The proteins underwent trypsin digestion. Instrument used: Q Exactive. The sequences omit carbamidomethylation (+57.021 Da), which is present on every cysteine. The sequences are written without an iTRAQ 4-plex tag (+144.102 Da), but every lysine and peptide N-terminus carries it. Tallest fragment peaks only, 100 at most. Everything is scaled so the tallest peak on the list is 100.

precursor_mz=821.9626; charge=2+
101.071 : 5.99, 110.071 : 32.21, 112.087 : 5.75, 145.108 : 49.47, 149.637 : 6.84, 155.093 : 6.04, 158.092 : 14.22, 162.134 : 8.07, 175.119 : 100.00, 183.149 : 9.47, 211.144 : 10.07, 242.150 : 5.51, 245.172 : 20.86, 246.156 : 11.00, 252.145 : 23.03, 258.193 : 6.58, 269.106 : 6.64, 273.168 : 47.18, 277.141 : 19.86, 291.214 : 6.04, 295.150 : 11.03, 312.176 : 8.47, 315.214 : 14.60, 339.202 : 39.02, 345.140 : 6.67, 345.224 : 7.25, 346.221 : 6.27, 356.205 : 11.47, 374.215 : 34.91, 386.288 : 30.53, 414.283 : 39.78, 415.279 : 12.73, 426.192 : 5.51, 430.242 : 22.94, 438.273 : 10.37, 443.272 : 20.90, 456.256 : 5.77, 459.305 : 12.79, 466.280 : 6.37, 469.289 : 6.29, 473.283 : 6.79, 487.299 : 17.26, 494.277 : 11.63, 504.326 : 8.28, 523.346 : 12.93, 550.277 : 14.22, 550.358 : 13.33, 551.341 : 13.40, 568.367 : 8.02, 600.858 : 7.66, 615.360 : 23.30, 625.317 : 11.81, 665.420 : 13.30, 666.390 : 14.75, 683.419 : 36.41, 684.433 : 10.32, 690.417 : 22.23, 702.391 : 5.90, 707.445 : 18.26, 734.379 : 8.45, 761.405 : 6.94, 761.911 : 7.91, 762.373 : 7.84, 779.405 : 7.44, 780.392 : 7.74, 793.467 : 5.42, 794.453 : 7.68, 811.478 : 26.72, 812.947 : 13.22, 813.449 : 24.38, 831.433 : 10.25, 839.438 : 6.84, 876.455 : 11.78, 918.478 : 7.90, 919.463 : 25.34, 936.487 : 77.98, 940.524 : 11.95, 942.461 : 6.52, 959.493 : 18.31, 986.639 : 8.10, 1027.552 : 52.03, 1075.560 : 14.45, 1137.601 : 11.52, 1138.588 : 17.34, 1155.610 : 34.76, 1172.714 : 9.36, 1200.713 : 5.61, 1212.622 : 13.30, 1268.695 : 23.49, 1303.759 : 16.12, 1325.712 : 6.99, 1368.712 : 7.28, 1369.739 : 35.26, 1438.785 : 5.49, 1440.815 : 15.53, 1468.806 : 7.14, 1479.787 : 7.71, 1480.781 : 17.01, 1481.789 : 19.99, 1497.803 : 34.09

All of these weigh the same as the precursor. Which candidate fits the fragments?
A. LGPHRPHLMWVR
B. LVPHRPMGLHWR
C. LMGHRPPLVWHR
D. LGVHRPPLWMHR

D, LGVHRPPLWMHR. Matches among the b and y ions: 5 for A, 3 for B, 5 for C and 12 for D.

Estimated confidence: very strong
Fragment assignments:
175.119	y1
312.176	y2
839.438	y6
936.487	y7
258.193	b1
315.214	b2
414.283	b3
551.341	b4
707.445	b5
1200.713	b9
600.858	b9^2
1468.806	b11
158.092	y1-17
295.150	y2-17
426.192	y3-17
919.463	y7-17
1075.560	y8-17
1212.622	y9-17
1368.712	y11-17
690.417	b5-17
386.288	a3
523.346	a4
1172.714	a9
1440.815	a11
813.449	parent-17^2
494.277	int PPLW
625.317	int PPLWM
762.373	int PPLWMH
110.071	imm(H)
112.087	imm(R-17)
145.108	cleaved tag
Further peaks fit a co-eluting peptide: QTLQSEQPLQVAR, 2+, precursor 821.46. Ions: y2 246.156, y3 345.224, b2 374.215, y4 473.283, b3 487.299, b4 615.360, y6 683.419, b5 702.391, y7 811.478, b6 831.433, y8 940.524, b7 959.493, y9 1027.552, y10 1155.610, y11 1268.695, y12 1369.739